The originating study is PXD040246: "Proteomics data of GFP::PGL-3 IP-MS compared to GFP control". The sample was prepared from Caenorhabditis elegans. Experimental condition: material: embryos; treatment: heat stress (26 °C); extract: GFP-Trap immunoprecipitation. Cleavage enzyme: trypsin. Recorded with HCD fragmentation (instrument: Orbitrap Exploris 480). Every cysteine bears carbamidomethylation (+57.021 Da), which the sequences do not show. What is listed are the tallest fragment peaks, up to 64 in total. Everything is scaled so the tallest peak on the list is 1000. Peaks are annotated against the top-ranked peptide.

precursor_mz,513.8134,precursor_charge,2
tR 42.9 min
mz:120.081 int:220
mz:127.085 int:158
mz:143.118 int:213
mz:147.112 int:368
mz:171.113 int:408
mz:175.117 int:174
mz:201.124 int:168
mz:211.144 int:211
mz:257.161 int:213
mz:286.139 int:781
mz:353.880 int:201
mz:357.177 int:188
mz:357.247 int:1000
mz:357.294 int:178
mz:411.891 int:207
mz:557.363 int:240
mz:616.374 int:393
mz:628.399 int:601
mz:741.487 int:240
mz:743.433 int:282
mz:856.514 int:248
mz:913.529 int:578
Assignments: y_1 at 147.112, y_3 at 357.247, y_5 at 557.363, y_6 at 628.399, y_7 at 741.487, y_8 at 856.514, y_9 at 913.529, b_2 at 171.113, b_3 at 286.139, a_2 at 143.118, internal SI at 201.124, internal IP at 211.144, internal GDLA at 357.177
Possible identities:
#1 LGDLASIPIK (near certain, 99%)
Modifications: none; Formula: C47H83N11O14; Theoretical neutral mass: 1025.6121 Da; Mass error: +0.1 ppm; Bonds covered: 7 of 9; Species: Caenorhabditis elegans; Measured neutral mass: 1025.612 Da; Residues the ladder does not order: S6-I7, P8-I9